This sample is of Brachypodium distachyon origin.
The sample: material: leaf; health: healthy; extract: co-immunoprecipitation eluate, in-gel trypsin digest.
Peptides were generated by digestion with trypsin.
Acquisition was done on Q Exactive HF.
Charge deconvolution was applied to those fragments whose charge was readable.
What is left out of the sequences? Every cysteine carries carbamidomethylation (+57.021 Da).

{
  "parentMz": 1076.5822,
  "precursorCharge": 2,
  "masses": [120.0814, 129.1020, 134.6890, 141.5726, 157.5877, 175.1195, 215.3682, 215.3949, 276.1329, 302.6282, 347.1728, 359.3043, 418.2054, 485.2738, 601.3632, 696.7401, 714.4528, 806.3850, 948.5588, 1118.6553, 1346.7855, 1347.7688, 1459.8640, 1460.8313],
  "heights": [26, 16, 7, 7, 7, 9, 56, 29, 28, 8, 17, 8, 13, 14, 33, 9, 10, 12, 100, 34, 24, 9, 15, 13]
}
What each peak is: 601.3632 y5 | 714.4528 y6 | 948.5588 y8 | 1118.6553 y10 | 1346.7855 y12 | 1459.8640 y13 | 276.1329 b3 | 347.1728 b4 | 418.2054 b5 | 806.3850 b8 | 129.1020 y1-H2O | 485.2738 y4-NH3 | 120.0814 imm(F)
ID: GAFAAQM[Oxidation]IDLGLPHIVQNLK [very likely]
PTMs: oxidation on M7
Chemical formula: C97H158N26O27S
Error: -0.6 ppm
Intensity explained: 68%
Bonds covered: 9 of 19
Taxon: Brachypodium distachyon
Measured neutral mass: 2151.150 Da